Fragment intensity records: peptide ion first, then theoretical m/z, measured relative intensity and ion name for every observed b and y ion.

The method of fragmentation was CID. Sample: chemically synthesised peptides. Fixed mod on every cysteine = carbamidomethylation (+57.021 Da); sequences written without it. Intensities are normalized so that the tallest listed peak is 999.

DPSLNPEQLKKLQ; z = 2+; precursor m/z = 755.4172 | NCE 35
388.255 (20) = y3
516.350 (10) = y4
527.246 (30) = b5
549.319 (10) = y9(2+)
605.861 (20) = y10(2+)
625.841 (20) = b11(2+)
649.377 (30) = y11(2+)
682.383 (60) = b12(2+)
697.904 (999) = y12(2+)
983.588 (80) = y8
994.484 (20) = b9
1097.631 (30) = y9
1250.674 (10) = b11

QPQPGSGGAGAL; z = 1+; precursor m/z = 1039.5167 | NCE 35
388.219 (10) = y5
445.241 (20) = y6
508.251 (10) = b5
532.273 (40) = y7
589.294 (20) = y8
595.283 (30) = b6
652.305 (20) = b7
686.347 (999) = y9
709.326 (10) = b8
780.363 (30) = b9
814.405 (150) = y10
908.422 (100) = b11
911.458 (40) = y11

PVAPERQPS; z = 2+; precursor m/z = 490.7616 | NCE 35
197.128 (190) = b2
203.103 (110) = y2
268.166 (160) = b3
325.685 (30) = b6(2+)
331.161 (10) = y3
357.182 (30) = y6(2+)
365.218 (50) = b4
389.714 (120) = b7(2+)
392.701 (110) = y7(2+)
438.240 (140) = b8(2+)
442.235 (999) = y8(2+)
616.305 (90) = y5
650.362 (50) = b6
713.358 (300) = y6
778.421 (100) = b7
784.395 (220) = y7
883.463 (270) = y8

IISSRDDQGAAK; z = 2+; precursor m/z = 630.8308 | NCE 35
218.150 (74) = y2
227.175 (53) = b2
289.187 (53) = y3
336.687 (11) = b6(2+)
346.208 (106) = y4
401.239 (11) = b4
458.230 (138) = b8(2+)
474.267 (383) = y5
517.747 (287) = y10(2+)
522.259 (21) = b10(2+)
557.341 (74) = b5
574.289 (159) = y11(2+)
589.294 (255) = y6
672.367 (234) = b6
704.321 (53) = y7
787.394 (999) = b7
860.422 (64) = y8
915.453 (149) = b8
947.454 (32) = y9
972.474 (74) = b9
1034.486 (223) = y10
1043.512 (372) = b10
1114.549 (468) = b11
1147.570 (11) = y11

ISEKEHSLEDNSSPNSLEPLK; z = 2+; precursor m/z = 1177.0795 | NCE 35
357.250 (190) = y3
458.261 (90) = b4
486.292 (100) = y4
536.288 (20) = y10(2+)
587.304 (200) = b5
593.309 (70) = y11(2+)
599.376 (40) = y5
641.799 (50) = b11(2+)
686.408 (110) = y6
715.344 (50) = y13(2+)
724.362 (430) = b6
728.831 (60) = b13(2+)
771.886 (20) = y14(2+)
777.358 (130) = b14(2+)
800.451 (40) = y7
811.394 (260) = b7
815.402 (20) = y15(2+)
877.895 (20) = b16(2+)
897.504 (839) = y8
924.479 (360) = b8
934.437 (80) = b17(2+)
984.536 (410) = y9
998.958 (240) = b18(2+)
1012.500 (450) = y18(2+)
1047.485 (130) = b19(2+)
1053.521 (470) = b9
1071.568 (380) = y10
1077.021 (90) = y19(2+)
1104.027 (340) = b20(2+)
1120.537 (190) = y20(2+)
1168.548 (999) = b10
1185.611 (350) = y11
1282.591 (180) = b11
1300.638 (629) = y12
1369.623 (210) = b12
1429.681 (430) = y13
1456.655 (330) = b13
1542.765 (260) = y14
1553.708 (20) = b14
1629.797 (380) = y15
1667.751 (100) = b15
1754.783 (20) = b16
1766.856 (390) = y16
1867.867 (130) = b17
1895.898 (90) = y17
1996.909 (559) = b18

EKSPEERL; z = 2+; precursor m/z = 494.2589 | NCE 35
221.618 (180) = b4(2+)
258.145 (120) = b2
288.203 (50) = y2
322.174 (30) = y5(2+)
345.177 (220) = b3
365.690 (100) = y6(2+)
417.246 (160) = y3
428.712 (160) = b7(2+)
429.738 (210) = y7(2+)
442.230 (40) = b4
546.288 (40) = y4
571.272 (50) = b5
643.341 (759) = y5
700.315 (10) = b6
730.373 (999) = y6
856.416 (10) = b7
858.468 (10) = y7

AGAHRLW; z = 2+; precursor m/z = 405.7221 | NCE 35
129.066 (60) = b2
200.103 (40) = b3
205.097 (340) = y1
247.135 (60) = b5(2+)
303.677 (330) = b6(2+)
306.174 (999) = y4(2+)
318.181 (140) = y2
337.162 (130) = b4
341.693 (829) = y5(2+)
370.204 (869) = y6(2+)
474.282 (370) = y3
493.263 (200) = b5
606.347 (360) = b6
611.341 (360) = y4
682.378 (120) = y5
739.400 (40) = y6

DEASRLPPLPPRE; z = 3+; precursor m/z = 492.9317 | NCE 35
148.060 (30) = y1
201.111 (20) = y3(2+)
245.077 (160) = b2
249.637 (240) = y4(2+)
280.127 (20) = b5(2+)
304.162 (50) = y2
306.179 (20) = y5(2+)
316.114 (40) = b3
336.669 (60) = b6(2+)
354.706 (40) = y6(2+)
385.196 (579) = b7(2+)
401.214 (110) = y3
403.146 (859) = b4
433.722 (999) = b8(2+)
459.774 (30) = y8(2+)
498.267 (400) = y4
537.825 (10) = y9(2+)
538.790 (50) = b10(2+)
559.247 (60) = b5
581.341 (240) = y10(2+)
611.351 (100) = y5
616.859 (979) = y11(2+)
665.367 (60) = b12(2+)
672.331 (519) = b6
681.380 (20) = y12(2+)
708.404 (360) = y6
769.384 (50) = b7
805.457 (40) = y7
979.521 (70) = b9